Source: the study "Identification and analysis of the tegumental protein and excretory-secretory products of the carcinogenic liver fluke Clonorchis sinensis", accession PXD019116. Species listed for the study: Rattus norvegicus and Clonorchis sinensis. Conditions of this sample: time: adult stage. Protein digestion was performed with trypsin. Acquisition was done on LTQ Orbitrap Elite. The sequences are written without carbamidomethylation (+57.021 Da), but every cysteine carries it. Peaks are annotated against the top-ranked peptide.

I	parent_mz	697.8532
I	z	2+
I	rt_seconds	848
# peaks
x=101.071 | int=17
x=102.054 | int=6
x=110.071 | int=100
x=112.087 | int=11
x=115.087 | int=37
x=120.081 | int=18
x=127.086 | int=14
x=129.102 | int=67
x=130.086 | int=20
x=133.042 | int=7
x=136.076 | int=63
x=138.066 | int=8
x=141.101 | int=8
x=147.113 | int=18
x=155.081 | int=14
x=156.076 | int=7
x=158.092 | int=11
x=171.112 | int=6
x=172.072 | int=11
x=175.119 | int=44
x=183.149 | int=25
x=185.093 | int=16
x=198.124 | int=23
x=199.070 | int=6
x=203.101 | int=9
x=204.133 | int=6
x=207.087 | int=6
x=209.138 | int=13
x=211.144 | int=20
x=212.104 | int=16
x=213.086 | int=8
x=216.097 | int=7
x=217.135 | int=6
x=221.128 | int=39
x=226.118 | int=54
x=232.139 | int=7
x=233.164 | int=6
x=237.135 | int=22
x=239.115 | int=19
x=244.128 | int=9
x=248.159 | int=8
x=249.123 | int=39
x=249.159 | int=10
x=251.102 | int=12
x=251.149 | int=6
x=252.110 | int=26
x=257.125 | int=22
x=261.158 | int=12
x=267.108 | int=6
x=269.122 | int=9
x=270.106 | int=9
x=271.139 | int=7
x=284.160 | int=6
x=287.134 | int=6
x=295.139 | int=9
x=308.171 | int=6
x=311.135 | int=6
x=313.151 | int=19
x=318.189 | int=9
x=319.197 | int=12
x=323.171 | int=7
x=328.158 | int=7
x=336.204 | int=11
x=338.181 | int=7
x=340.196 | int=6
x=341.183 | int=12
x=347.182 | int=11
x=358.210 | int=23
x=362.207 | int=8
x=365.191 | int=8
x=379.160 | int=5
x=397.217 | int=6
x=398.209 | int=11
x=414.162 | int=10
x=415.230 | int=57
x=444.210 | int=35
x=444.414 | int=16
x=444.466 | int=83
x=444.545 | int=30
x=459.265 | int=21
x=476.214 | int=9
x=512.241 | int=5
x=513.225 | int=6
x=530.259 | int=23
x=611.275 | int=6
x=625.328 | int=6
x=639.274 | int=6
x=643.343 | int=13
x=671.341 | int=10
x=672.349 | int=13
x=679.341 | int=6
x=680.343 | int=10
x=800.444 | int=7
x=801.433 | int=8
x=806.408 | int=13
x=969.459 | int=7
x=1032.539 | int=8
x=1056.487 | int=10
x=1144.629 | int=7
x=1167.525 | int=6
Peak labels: 147.11 = y1 | 261.16 = y2 | 358.21 = y3 | 415.23 = y4 | 530.26 = y5 | 643.34 = y6 | 806.41 = y7 | 969.46 = y8 | 1056.49 = y9 | 211.14 = b2 | 129.10 = y1-H2O | 130.09 = y1-NH3 | 244.13 = y2-NH3 | 340.20 = y3-H2O | 341.18 = y3-NH3 | 398.21 = y4-NH3 | 512.24 = y5-H2O | 513.23 = y5-NH3 | 625.33 = y6-H2O | 1167.53 = y10-NH3 | 183.15 = a2 | 270.11 = internal-DGP | 295.14 = internal-PQS-H2O | 313.15 = internal-PQS | 379.16 = internal-QSY | 476.21 = internal-PQSY | 639.27 = internal-PQSYY | 101.07 = imm(Q) | 136.08 = imm(Y)
Candidate sequences:
  IPQSYYIDGPNK | 99%
Modifications: none
Intensity explained: 32%
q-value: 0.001
Specificity: one end was not made by the enzyme
Order not fixed by the main ion series: I1-P2